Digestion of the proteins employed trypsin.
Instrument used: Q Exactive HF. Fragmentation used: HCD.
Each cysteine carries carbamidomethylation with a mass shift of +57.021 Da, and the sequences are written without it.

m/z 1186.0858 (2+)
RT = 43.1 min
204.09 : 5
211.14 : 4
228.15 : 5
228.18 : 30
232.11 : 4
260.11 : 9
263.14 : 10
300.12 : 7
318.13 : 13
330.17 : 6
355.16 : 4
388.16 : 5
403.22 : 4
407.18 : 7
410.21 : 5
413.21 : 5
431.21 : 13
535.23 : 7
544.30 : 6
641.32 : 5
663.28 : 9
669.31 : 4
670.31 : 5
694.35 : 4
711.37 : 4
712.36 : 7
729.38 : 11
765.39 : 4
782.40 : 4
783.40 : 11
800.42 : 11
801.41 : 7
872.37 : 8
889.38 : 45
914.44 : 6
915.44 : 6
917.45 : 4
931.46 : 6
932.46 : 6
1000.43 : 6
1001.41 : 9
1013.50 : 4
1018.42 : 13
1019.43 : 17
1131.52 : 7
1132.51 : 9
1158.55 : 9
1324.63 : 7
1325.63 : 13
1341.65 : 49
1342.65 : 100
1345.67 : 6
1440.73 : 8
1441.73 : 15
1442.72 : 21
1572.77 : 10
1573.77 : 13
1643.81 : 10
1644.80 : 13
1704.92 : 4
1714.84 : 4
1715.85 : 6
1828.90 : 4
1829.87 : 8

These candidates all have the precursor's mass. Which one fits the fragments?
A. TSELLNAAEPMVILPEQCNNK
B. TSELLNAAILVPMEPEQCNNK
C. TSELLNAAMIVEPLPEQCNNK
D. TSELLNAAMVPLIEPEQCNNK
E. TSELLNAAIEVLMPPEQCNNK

D; TSELLNAAMVPLIEPEQCNNK. A count of matched b and y ions gives 11 for A, 10 for B, 11 for C, 14 for D and 9 for E.

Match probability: 0.99
Labelled peaks: 1341.65 (y11+), 889.38 (y7+), 1018.42 (y8+), 318.13 (b3+), 431.21 (b4+), 783.40 (b8-NH3+), 800.42 (b8+), 729.38 (b7+), 663.28 (y5+), 1001.41 (y8-NH3+), 1132.51 (y9+ isotope), 872.37 (y7-NH3+), 1440.73 (y12+), 300.12 (b3-H2O+), 535.23 (y4+), 1324.63 (y11-NH3+), 712.36 (b7-NH3+), 1131.52 (y9+), 1000.43 (y8-H2O+), 932.46 (b9+ isotope), 914.44 (y16++), 544.30 (b5+), 330.17 (internal-SEL), 931.46 (b9+), 388.16 (internal-NAAM), 641.32 (b6-NH3+), 413.21 (b4-H2O+), 355.16 (internal-PEQ), 1013.50 (b10-NH3+), 403.22 (a4+), 782.40 (b8-H2O+), 211.14 (internal-PL), 711.37 (b7-H2O+)